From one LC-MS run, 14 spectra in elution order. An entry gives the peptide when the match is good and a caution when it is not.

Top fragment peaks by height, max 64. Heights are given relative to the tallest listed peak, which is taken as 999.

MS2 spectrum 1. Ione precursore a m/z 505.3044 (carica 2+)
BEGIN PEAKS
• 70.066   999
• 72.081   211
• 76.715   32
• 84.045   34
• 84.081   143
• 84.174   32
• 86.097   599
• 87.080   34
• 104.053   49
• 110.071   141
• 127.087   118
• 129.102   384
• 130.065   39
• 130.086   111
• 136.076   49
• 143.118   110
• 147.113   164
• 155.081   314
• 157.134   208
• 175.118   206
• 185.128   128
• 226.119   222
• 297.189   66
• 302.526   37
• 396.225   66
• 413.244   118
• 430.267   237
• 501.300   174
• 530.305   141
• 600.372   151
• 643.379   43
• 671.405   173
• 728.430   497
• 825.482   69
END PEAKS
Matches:
1. LAPGAVAPSVK (0.99)
Modifications: none; Formula: C46H80N12O13; Calculated monoisotopic mass: 1008.5968 Da; Precursor error: -2.5 ppm; Explained intensity: 83%; Residues whose order the peaks leave open: L1-A2, P8-V10
What each peak is: {"P immonium": 70.066, "V immonium": 72.081, "K-17 immonium": 84.081, "L/I immonium": 86.097, "int(PG-28)": 127.087, "y1-18": 129.102, "y1-17": 130.086, "y1": 147.113, "int(PG)": 155.081, "a2": 157.134, "b2": 185.128, "int(APG)": 226.119, "int(PGAVA)": 396.225, "y9^2+": 413.244, "y4": 430.267, "y5": 501.300, "y6": 600.372, "y7": 671.405, "y8": 728.430, "y9": 825.482}

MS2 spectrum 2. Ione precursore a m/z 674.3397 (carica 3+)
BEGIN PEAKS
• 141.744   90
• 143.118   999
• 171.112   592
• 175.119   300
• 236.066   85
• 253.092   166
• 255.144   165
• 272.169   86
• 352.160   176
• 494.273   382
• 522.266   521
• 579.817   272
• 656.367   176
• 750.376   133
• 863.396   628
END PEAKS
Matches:
1. GIVDHPEDVRINESTSPR (0.90)
Modifications: none; Formula: C84H137N27O31; Calculated monoisotopic mass: 2019.9974 Da; Precursor error: -0.1 ppm; Explained intensity: 93%; Residues whose order the peaks leave open: G1-I2, V3-H5, P6-D8, V9-S16
What each peak is: {"a2": 143.118, "b2": 171.112, "y1": 175.119, "int(DH)": 253.092, "y2-17": 255.144, "y2": 272.169, "int(VDH)": 352.160, "a5": 494.273, "b5": 522.266, "y10^2+": 579.817, "y13^2+": 750.376, "b8": 863.396}

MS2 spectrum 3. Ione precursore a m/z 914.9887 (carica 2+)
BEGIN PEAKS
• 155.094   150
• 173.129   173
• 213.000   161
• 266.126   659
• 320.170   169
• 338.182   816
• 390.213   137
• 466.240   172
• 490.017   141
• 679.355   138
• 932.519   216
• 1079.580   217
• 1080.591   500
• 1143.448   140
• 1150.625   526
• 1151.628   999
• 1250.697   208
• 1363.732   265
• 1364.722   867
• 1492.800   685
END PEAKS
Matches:
1. TVHQNVAFTLQVTGASR (0.90)
Modifications: none; Formula: C79H129N25O25; Calculated monoisotopic mass: 1827.9591 Da; Precursor error: +2.0 ppm; Explained intensity: 39%; Residues whose order the peaks leave open: T1-H3, N5-V6, T9-T13, G14-R17
What each peak is: {"a2": 173.129, "b3-18": 320.170, "b3": 338.182, "y4": 390.213, "b4": 466.240, "b6": 679.355, "y9": 932.519, "y10": 1079.580, "y11": 1150.625, "y13": 1363.732}

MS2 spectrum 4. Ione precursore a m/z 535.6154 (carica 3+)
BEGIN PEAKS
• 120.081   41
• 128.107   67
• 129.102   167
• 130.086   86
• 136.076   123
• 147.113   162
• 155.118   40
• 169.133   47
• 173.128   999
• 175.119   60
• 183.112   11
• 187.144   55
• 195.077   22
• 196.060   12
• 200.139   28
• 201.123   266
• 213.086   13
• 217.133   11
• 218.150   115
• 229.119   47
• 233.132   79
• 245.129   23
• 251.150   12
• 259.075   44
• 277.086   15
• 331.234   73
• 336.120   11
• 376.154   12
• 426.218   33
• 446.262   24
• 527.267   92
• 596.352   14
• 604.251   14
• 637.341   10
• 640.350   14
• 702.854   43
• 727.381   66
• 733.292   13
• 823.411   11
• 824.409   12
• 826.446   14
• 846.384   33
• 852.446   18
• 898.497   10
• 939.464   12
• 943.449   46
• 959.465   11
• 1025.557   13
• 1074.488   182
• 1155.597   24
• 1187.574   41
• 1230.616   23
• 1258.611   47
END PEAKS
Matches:
1. TVMSGRGDELLDLAK (0.90)
Modifications: none; Formula: C67H117N19O24S; Calculated monoisotopic mass: 1603.8240 Da; Precursor error: +0.3 ppm; Explained intensity: 59%; Residues whose order the peaks leave open: T1-V2, S4-L11
What each peak is: {"y1-18": 129.102, "y1-17": 130.086, "y1": 147.113, "a2": 173.128, "b2-18": 183.112, "y2-18": 200.139, "b2": 201.123, "y2": 218.150, "int(LD)": 229.119, "y3": 331.234, "y4": 446.262, "y12^2+": 637.341, "y13^2+": 702.854, "y8-18": 898.497}

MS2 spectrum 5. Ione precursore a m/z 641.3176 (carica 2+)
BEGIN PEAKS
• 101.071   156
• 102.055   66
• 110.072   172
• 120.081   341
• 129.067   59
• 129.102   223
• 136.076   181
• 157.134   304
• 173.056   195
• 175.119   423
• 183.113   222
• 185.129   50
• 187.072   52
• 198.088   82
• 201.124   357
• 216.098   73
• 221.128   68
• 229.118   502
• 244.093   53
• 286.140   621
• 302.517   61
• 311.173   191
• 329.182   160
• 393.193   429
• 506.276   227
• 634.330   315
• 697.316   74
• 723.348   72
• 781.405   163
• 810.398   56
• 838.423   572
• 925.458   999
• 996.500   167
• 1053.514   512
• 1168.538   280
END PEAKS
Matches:
1. LDGASGFQISMR (0.90)
2. IDGASGFQTMVR (0.10)
Modifications: none; Formula: C54H88N16O18S; Calculated monoisotopic mass: 1280.6183 Da; Precursor error: +1.8 ppm; Explained intensity: 81%; Residues whose order the peaks leave open: S10-M11
What each peak is, taking the likeliest candidate: {"Q immonium": 101.071, "F immonium": 120.081, "int(GA)": 129.067, "int(DG)": 173.056, "y1": 175.119, "int(GAS-18)": 198.088, "a2": 201.124, "int(GAS)": 216.098, "b2": 229.118, "int(DGA)": 244.093, "b3": 286.140, "int(QIS-18)": 311.173, "int(QIS)": 329.182, "y3": 393.193, "y4": 506.276, "y5": 634.330, "y6": 781.405, "y7": 838.423, "y8": 925.458, "y9": 996.500, "y10": 1053.514, "y11": 1168.538}

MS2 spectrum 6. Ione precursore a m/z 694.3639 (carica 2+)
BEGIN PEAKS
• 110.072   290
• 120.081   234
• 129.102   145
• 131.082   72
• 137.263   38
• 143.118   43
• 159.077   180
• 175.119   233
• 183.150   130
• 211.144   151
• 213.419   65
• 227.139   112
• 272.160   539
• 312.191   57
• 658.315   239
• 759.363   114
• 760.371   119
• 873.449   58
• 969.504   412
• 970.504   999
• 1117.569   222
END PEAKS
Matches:
1. SAIFPLTPEQER (0.99)
Modifications: none; Formula: C62H98N16O20; Calculated monoisotopic mass: 1386.7143 Da; Precursor error: -0.8 ppm; Explained intensity: 53%; Residues whose order the peaks leave open: S1-A2, P5-L6, P8-E11
What each peak is: {"F immonium": 120.081, "a2": 131.082, "b2": 159.077, "y1": 175.119, "int(PL-28)": 183.150, "int(PL)": 211.144, "b3": 272.160, "int(PLT)": 312.191, "y5": 658.315, "y6": 759.363, "y8": 969.504}

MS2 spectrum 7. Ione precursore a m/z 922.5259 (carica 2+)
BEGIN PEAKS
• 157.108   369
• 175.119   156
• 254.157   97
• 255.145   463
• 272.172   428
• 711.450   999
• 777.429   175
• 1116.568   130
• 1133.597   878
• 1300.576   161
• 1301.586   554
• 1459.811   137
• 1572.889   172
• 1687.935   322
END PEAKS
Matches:
1. RPPLSPEQIDNVLIPR (0.90)
Modifications: none; Formula: C82H138N24O24; Calculated monoisotopic mass: 1843.0316 Da; Precursor error: +3.1 ppm; Explained intensity: 81%; Residues whose order the peaks leave open: P2-E7, Q8-D10, N11-I14
What each peak is: {"y1-18": 157.108, "y1": 175.119, "y2-17": 255.145, "y2": 272.172, "y6": 711.450, "b7": 777.429, "b10-17": 1116.568, "b10": 1133.597, "b14": 1572.889, "y15": 1687.935}

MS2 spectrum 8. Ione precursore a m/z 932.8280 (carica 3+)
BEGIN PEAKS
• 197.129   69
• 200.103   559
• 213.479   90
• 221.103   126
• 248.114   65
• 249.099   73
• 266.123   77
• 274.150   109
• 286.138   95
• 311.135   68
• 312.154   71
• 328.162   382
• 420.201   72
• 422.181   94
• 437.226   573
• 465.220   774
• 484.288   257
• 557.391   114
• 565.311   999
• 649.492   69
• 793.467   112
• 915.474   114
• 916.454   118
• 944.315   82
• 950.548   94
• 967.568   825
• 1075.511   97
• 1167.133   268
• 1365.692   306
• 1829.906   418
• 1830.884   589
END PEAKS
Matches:
1. AQQHPDGLIDLSVGSPVDPTPDIIRR (0.60)
2. another sequence or form (0.40)
What each peak is: {"int(PV)": 197.129, "b2": 200.103, "int(QH)": 266.123, "int(DGL)": 286.138, "b3-17": 311.135, "int(PVD)": 312.154, "b3": 328.162, "a4": 437.226, "b4": 465.220, "y8^2+": 484.288, "y4": 557.391, "y8-17": 950.548, "y8": 967.568, "b10": 1075.511, "b18": 1829.906}

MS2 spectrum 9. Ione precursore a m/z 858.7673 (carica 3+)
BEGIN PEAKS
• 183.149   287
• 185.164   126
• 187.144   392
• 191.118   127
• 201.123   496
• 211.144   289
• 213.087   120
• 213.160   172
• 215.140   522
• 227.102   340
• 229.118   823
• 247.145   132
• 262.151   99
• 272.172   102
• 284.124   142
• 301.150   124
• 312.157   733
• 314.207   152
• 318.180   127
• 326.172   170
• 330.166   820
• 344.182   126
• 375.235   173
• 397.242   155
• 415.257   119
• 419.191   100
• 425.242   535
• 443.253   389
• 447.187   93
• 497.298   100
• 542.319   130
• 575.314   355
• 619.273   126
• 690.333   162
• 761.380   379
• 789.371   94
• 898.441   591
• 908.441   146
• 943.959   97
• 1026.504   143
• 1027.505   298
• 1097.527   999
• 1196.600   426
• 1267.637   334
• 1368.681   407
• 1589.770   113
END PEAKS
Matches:
1. VETLVFAPEGYTAVAQHADAELSR (0.99)
Modifications: none; Formula: C114H176N30O38; Calculated monoisotopic mass: 2573.2762 Da; Precursor error: +1.5 ppm; Explained intensity: 86%; Residues whose order the peaks leave open: V1-E2, F6-Y11, A20-E21, S23-R24
What each peak is: {"int(LV-28)": 185.164, "int(TL-28)": 187.144, "a2": 201.123, "int(LV)": 213.160, "int(TL)": 215.140, "int(PE)": 227.102, "b2": 229.118, "int(VF)": 247.145, "y2": 262.151, "int(PEG)": 284.124, "b3-18": 312.157, "int(TLV)": 314.207, "int(VFA)": 318.180, "int(ETL-18)": 326.172, "b3": 330.166, "int(ETL)": 344.182, "y3": 375.235, "a4": 415.257, "b4-18": 425.242, "b4": 443.253, "int(PEGY)": 447.187, "b5": 542.319, "y5": 575.314, "int(PEGYTA)": 619.273, "y6": 690.333, "y7": 761.380, "y8": 898.441, "y9": 1026.504, "b20-17^2+": 1027.505, "y10": 1097.527, "y11": 1196.600, "y12": 1267.637, "y13": 1368.681}

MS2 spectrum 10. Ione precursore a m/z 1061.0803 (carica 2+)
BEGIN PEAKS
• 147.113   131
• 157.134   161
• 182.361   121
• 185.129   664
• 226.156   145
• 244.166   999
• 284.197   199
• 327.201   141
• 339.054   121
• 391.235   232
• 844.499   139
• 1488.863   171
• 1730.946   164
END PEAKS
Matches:
1. AIVFDSPTKLTLESLDFPK (0.90)
Modifications: none; Formula: C99H157N21O30; Calculated monoisotopic mass: 2120.1405 Da; Precursor error: +2.6 ppm; Explained intensity: 79%; Residues whose order the peaks leave open: A1-I2, F4-D16
What each peak is: {"y1": 147.113, "a2": 157.134, "b2": 185.129, "y2-18": 226.156, "y2": 244.166, "b3": 284.197, "int(PTK)": 327.201, "y3": 391.235}

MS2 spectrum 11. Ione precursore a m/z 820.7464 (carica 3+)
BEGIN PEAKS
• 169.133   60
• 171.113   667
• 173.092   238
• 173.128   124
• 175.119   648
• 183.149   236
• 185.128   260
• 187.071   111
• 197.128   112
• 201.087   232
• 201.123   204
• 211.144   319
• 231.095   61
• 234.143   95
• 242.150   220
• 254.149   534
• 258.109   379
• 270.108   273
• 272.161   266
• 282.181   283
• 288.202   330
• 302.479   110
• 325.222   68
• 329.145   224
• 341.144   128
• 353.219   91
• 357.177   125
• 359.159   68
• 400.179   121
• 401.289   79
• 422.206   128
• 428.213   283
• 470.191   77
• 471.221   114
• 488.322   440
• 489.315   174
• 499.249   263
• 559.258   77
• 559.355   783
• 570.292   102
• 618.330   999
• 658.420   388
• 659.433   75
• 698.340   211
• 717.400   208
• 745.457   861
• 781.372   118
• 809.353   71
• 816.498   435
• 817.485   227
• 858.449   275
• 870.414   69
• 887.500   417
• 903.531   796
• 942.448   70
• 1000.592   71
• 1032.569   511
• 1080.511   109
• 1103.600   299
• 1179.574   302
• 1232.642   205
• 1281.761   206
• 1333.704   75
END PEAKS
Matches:
1. VAADAAAQTAADATEAESASVASLLR (0.65)
2. VAADAAAQTAAEASEAESASVASLLR (0.35)
What each peak is, taking the likeliest candidate: {"b2": 171.113, "int(TA)": 173.092, "int(SL-28)": 173.128, "y1": 175.119, "int(AD)": 187.071, "int(EA)": 201.087, "int(SL)": 201.123, "b3": 242.150, "int(ASL-18)": 254.149, "int(AAD)": 258.109, "int(ASL)": 272.161, "y2": 288.202, "int(AADA)": 329.145, "b4": 357.177, "int(TAAD)": 359.159, "y3": 401.289, "b5": 428.213, "y4": 488.322, "b6": 499.249, "y5": 559.355, "b7": 570.292, "y6": 658.420, "b8": 698.340, "y7": 745.457, "b9-18": 781.372, "y8": 816.498, "y9": 903.531, "y10": 1032.569, "y11": 1103.600, "y12": 1232.642, "y13": 1333.704}

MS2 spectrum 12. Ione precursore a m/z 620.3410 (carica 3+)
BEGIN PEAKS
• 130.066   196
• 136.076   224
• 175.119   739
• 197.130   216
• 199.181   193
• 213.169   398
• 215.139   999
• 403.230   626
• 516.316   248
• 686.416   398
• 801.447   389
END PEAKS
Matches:
1. EIALFHYAIDGLLLDR (0.90)
Modifications: none; Formula: C87H135N21O24; Calculated monoisotopic mass: 1857.9989 Da; Precursor error: +1.2 ppm; Explained intensity: 78%; Residues whose order the peaks leave open: E1-I9, G11-L12, L14-D15
What each peak is: {"Y immonium": 136.076, "y1": 175.119, "a2": 215.139, "y3": 403.230, "y4": 516.316, "y6": 686.416, "y7": 801.447}

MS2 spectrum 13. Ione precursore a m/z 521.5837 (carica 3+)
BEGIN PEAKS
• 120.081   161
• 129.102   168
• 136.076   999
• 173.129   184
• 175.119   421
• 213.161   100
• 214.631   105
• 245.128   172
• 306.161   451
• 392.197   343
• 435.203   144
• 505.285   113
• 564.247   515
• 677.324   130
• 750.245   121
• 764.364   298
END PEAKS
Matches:
1. MPFFLYSLEEMR (0.99)
Modifications: none; Formula: C73H107N15O19S2; Calculated monoisotopic mass: 1561.7309 Da; Precursor error: -1.0 ppm; Explained intensity: 85%; Residues whose order the peaks leave open: M1-Y6
What each peak is: {"F immonium": 120.081, "Y immonium": 136.076, "y1": 175.119, "int(PF)": 245.128, "y2": 306.161, "int(PFF)": 392.197, "y3": 435.203, "int(PFFL)": 505.285, "y4": 564.247, "y5": 677.324, "y6": 764.364}

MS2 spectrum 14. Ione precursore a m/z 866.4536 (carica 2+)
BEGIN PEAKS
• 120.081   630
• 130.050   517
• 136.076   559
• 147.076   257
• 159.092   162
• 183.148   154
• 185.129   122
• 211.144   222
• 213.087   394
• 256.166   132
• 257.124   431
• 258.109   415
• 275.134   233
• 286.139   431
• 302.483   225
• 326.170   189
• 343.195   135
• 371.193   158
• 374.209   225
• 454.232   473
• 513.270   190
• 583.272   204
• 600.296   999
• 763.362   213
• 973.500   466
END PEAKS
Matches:
1. VDALAAAFPLYPDLQQ (0.90)
Modifications: none; Formula: C81H122N18O24; Calculated monoisotopic mass: 1730.8879 Da; Precursor error: +2.7 ppm; Explained intensity: 91%; Residues whose order the peaks leave open: V1-A3, L4-F8, P9-L10, P12-L14
What each peak is: {"F immonium": 120.081, "y1-17": 130.050, "Y immonium": 136.076, "y1": 147.076, "int(PL-28)": 183.148, "int(AL)": 185.129, "int(PL)": 211.144, "int(PD)": 213.087, "int(ALA)": 256.166, "y2-18": 257.124, "y2-17": 258.109, "y2": 275.134, "b3": 286.139, "int(PDL)": 326.170, "y3-17": 371.193, "int(PLY)": 374.209, "int(PDLQ)": 454.232, "y5-17": 583.272, "y5": 600.296, "y6": 763.362, "y8": 973.500}

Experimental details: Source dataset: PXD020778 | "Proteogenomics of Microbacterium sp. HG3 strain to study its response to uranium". The sample was obtained from Microbacterium sp. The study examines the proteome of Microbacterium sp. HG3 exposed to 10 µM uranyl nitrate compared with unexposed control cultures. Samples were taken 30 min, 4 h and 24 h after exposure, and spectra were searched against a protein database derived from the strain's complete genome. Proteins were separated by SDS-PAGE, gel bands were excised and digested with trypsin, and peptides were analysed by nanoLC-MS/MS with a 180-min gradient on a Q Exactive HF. Sample details: strain: HG3. Enzyme: trypsin. Instrument of acquisition: Q Exactive HF.